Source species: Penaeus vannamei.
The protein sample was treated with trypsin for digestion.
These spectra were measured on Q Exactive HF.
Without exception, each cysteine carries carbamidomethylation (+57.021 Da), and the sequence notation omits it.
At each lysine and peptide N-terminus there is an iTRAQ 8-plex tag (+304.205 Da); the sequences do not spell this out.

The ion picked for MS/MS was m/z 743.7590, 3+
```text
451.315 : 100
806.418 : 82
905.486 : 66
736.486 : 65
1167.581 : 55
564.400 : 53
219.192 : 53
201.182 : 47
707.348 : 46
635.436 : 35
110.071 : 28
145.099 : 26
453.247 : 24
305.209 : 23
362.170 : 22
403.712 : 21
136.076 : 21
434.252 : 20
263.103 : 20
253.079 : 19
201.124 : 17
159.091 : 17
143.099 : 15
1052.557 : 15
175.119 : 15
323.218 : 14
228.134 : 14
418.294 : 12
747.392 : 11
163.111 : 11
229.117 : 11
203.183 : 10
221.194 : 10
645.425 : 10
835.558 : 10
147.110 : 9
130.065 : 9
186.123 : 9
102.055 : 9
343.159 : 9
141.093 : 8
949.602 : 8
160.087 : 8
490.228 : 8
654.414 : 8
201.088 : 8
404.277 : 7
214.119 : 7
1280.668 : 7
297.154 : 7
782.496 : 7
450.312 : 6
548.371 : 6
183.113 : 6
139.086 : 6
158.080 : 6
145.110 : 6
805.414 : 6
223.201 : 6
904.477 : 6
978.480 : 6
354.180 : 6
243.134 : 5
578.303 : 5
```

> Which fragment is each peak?
y1 +K 451.315 | y2 +I 564.400 | y3 +A 635.436 | y4 +T 736.486 | y5 +V 835.558 | y6 +N 949.602 | b1 +E 434.252 | b3 +GS 578.303 | b4 +E 707.348 | b5 +V 806.418 | b6 +V 905.486 | b7 +F 1052.557 | b8 +D 1167.581 | b9 +L 1280.668 | int VT-H2O 183.113 | int NV-CO 186.123 | int VT 201.124 | int NV 214.119 | int LN 228.134 | int EV 229.117 | int FD 263.103 | int DLN 343.159 | int VFD 362.170 | int FDLN 490.228 | immonium E 102.055

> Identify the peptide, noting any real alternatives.
1) EGSEVVFDLNVTAIK [99%]

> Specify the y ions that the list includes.
y1, y2, y3, y4, y5 and y6.

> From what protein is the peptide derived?
Integrin beta (C7M84_015801, A0A3R7QFX7), residues 419 to 433 (other genes whose proteins hold it: 1).

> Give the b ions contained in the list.
b1, b3, b4, b5, b6, b7, b8 and b9.